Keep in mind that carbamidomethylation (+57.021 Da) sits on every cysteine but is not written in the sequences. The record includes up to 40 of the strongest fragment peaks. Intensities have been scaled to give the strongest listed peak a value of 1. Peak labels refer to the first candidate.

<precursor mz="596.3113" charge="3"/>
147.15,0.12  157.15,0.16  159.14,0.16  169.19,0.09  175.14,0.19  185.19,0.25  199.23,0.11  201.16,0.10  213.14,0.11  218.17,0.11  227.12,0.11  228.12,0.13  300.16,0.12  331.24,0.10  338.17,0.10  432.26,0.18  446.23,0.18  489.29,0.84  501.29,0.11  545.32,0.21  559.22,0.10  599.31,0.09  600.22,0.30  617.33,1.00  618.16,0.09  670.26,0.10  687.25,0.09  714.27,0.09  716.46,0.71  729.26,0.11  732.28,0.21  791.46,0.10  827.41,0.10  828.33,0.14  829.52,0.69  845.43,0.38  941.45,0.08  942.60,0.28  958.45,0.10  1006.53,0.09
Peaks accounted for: y1-H2O 157.15, b2 159.14, y1 175.14, y4 432.26, y5 489.29, y6-H2O 599.31, b6-H2O 600.22, y6 617.33, y6+i 618.16, b7-H2O 714.27, y7 716.46, b7 732.28, b8-H2O 827.41, b8-NH3 828.33, y8 829.52, b8 845.43, b9-NH3 941.45, y9 942.60, b9 958.45
Ranked matches: {"SAQDTDNILLVQGGSLR": "99%"}
Modified residues: none
Chemical formula: C74H127N23O28
Error: -5.6 ppm
Intensity explained: 69%
Bonds covered: 9 of 16
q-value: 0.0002
From protein: Uncharacterized protein (AB1Y20_003877, A0AB34J7X5)

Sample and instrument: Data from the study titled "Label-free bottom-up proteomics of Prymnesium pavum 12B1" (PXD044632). Sample from Prymnesium parvum. Experimental condition: strain: 12B1; material: lyophilized cell pellet; extract: tryptic peptides (urea/SDS lysate). Cleavage enzyme: trypsin. For these measurements the instrument was Orbitrap Fusion and fragmentation was done by HCD. Fragments were measured at unit resolution, so match them within 0.5 m/z.